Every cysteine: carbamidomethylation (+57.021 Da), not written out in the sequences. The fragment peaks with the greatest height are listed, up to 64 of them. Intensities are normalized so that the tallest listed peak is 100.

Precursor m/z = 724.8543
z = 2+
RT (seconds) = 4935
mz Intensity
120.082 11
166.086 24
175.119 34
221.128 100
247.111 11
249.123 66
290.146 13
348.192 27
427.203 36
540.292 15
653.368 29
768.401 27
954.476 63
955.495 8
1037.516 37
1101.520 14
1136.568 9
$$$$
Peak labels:
- immonium F, 120.082
- y1, 175.119
- a2, 221.128
- VM(+15.99) internal, 247.111
- b2, 249.123
- y2, 290.146
- b3, 348.192
- y3, 427.203
- y4, 540.292
- y5, 653.368
- y6, 768.401
- y7, 954.476
- y8-CH4SO, 1037.516
- y8, 1101.520
Matches:
1. TFVM(+15.99)WDIIHDR, 0.75
2. TFVM(+15.99)WDLIHDR, 0.25
Leucine and isoleucine cannot be told apart here.
Observed mass: 1447.694 Da

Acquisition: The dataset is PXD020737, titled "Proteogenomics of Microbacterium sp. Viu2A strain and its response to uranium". The sample originates from Microbacterium sp. Proteins separated briefly by SDS-PAGE, excised as polyacrylamide bands, trypsin-digested; peptides analysed by nanoLC-MS/MS on a Q Exactive HF with a 180-min gradient. Sample details: strain: Viu2A. Protein cleavage by trypsin. Run on Q Exactive HF.